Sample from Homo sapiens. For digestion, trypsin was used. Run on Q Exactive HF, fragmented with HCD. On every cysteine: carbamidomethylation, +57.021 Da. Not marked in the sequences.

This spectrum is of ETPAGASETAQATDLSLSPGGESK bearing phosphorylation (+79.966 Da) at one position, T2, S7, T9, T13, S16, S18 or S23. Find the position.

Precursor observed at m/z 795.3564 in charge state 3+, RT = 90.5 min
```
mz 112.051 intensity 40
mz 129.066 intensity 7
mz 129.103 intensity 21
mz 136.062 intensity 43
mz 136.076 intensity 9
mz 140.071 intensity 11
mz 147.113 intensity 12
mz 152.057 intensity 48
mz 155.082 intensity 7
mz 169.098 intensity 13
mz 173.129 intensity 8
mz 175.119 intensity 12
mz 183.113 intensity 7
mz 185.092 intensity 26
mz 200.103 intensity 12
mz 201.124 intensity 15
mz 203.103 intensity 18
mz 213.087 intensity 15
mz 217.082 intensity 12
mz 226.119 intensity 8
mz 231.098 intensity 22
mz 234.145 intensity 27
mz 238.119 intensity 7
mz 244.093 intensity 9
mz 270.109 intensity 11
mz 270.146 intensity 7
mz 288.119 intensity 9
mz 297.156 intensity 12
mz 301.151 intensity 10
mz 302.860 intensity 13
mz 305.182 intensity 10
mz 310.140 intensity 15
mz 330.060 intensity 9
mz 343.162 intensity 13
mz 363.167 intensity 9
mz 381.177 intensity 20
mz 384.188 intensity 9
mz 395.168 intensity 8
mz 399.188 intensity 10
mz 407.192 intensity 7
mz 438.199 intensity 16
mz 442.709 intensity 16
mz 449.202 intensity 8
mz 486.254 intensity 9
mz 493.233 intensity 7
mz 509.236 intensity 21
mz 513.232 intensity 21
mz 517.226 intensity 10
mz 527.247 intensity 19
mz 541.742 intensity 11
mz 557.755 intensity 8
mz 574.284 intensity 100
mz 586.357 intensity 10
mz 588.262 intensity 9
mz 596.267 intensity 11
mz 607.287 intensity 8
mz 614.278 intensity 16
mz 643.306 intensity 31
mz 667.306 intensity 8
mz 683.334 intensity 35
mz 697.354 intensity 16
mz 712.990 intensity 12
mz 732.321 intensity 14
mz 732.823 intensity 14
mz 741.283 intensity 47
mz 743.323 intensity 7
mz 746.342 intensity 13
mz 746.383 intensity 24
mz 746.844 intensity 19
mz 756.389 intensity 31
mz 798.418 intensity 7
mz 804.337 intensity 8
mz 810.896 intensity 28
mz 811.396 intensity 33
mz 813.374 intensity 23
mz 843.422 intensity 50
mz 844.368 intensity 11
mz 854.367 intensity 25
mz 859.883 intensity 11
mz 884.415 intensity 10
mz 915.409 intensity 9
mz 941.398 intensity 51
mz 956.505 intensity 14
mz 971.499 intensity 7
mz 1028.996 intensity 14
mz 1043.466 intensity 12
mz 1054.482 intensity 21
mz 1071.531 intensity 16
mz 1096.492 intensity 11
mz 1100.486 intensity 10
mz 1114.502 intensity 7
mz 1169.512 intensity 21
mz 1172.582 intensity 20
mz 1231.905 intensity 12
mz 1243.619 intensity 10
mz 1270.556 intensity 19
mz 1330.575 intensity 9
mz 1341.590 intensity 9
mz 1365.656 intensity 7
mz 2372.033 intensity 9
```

Placement on S18 fits y(7) at 741.283 and y(8) at 854.367; placement on S16 does not. Evidence: y(7) at 741.283, y(8) at 854.367 and y(9) at 941.398. Fits S18. Does not fit T13. Localization to S18 is in line with y(2) at 234.145 and y(6) at 574.284; localization to S23 is not. The site is S18, and the peptide is written ETPAGASETAQATDLSLS(ph)PGGESK.

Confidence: 0.99
Peak labels: 574.284 = y(6), 941.398 = y(9), 843.422 = y(9)-H3PO4, 741.283 = y(7), 756.389 = y(8)-H3PO4, 643.306 = y(7)-H3PO4, 234.145 = y(2), 854.367 = y(8), 231.098 = b(2), 1054.482 = y(10), 513.232 = internal PAGASE, 1169.512 = y(11), 129.103 = y(1)-H2O, 509.236 = b(6)-H2O, 1172.582 = y(12)-H3PO4, 381.177 = b(4)-H2O, 1270.556 = y(12), 527.247 = b(6), 203.103 = a(2), 1071.531 = y(11)-H3PO4, 438.199 = b(5)-H2O, 614.278 = b(7), 201.124 = internal LS, 310.140 = b(3)-H2O, 213.087 = b(2)-H2O, 956.505 = y(10)-H3PO4, 169.098 = internal PA, 147.113 = y(1), 200.103 = internal AQ, 217.082 = internal SE, 1043.466 = b(11), 297.156 = internal PAGA, 844.368 = b(9), 270.109 = internal ASE-H2O, 596.267 = b(7)-H2O, 1096.492 = b(12)-H2O, 399.188 = b(4), 1243.619 = y(13)-H3PO4, 301.151 = internal TAQ, 915.409 = b(10), 244.093 = internal GGE, 1330.575 = b(14), 288.119 = internal ASE, 1341.590 = y(13), 384.188 = internal PAGAS, 226.119 = internal PAG, 173.129 = internal LS-CO, 743.323 = b(8), 183.113 = internal LS-H2O, 129.066 = internal AG, 1114.502 = b(12), 155.082 = internal PG, 270.146 = internal TPA